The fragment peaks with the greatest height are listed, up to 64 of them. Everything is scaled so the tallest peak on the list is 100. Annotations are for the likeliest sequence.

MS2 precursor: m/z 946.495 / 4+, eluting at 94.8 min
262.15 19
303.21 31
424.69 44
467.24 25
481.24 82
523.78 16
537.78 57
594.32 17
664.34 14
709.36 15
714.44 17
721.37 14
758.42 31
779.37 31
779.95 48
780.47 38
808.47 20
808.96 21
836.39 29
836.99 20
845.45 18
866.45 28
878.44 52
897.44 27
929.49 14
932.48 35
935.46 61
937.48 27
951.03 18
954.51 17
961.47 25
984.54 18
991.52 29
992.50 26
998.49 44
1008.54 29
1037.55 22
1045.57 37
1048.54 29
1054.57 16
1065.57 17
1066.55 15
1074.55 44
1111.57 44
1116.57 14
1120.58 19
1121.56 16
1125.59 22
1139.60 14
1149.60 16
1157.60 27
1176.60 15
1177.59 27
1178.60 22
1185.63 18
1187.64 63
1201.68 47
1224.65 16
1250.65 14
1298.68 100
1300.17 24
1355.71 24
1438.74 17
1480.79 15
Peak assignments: 303.21 (y2 +KR), 709.36 (y6), 897.44 (y8 +ST), 998.49 (y9 +T), 1111.57 (y10 +L), 1224.65 (y11 +I), 1480.79 (y13 +QQ), 954.51 (y17²⁺), 1054.57 (y19²⁺ +SI), 1185.63 (y21²⁺ +DF), 1298.68 (y23²⁺ +PE), 424.69 (b7²⁺), 961.47 (b8 +I), 481.24 (b8²⁺), 1074.55 (b9 +I), 537.78 (b9²⁺), 1187.64 (b10 +I), 594.32 (b10²⁺), 1045.57 (y19-H2O²⁺), 1176.60 (y21-H2O²⁺)
Peptide: IHC[Carbamidomethyl]SVHNIIIPEDFSIADKIQQILTSTGFSDKR (prob. 0.90)
Modified residues: carbamidomethylation on C3
Calculated mass: 3781.9461 Da
Backbone bonds with an ion: 14 of 32
Protein match: Dimethyladenosine transferase (DIMT1, Q9UNQ2)
Neutral mass: 3781.951 Da
Order taken from the database: I1-N7, P11-E12, D13-F14, S15-I16, A17-I20, S26-T27, G28-D31, K32-R33

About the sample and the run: The sample material stems from Homo sapiens. Conditions of this sample: material: cells; extract: anti-Flag immunoprecipitation. Protein cleavage by trypsin. Fragmentation was carried out by HCD, with Q Exactive HF as the instrument.